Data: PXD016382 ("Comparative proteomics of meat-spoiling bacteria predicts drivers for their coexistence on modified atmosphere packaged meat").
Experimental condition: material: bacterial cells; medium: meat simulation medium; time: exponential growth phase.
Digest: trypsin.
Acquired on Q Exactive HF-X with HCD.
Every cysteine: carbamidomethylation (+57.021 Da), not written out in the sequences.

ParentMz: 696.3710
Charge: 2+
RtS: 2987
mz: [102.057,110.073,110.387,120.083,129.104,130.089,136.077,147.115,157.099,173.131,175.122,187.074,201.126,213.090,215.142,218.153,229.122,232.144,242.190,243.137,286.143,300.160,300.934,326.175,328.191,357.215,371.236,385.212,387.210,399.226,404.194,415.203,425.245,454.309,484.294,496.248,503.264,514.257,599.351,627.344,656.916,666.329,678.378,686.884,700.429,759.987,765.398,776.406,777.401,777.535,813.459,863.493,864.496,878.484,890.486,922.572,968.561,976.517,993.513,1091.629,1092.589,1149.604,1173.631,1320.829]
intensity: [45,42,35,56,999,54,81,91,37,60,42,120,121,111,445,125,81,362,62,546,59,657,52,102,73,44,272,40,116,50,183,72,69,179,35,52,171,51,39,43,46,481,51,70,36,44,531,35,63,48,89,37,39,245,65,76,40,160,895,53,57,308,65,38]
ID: (+42.01)-VTVGDIVKSM(+15.99)ER - 0.55; alternatively (+42.01)-VTGVDIVKSM(+15.99)ER - 0.45
The order of two neighbouring residues is in doubt.
Measured neutral mass: 1390.727 Da
Ions assigned (first sequence): y1 175.122 | y5 666.329 | y6 765.398 | y7 878.484 | y8 993.513 | y10 1149.604 | b2 243.137 | b4 399.226 | b5 514.257 | b6 627.344 | b5-18 496.248 | a2 215.142 | int GDI 286.143 | int DIV 328.191 | int VGDI 385.212 | imm E 102.057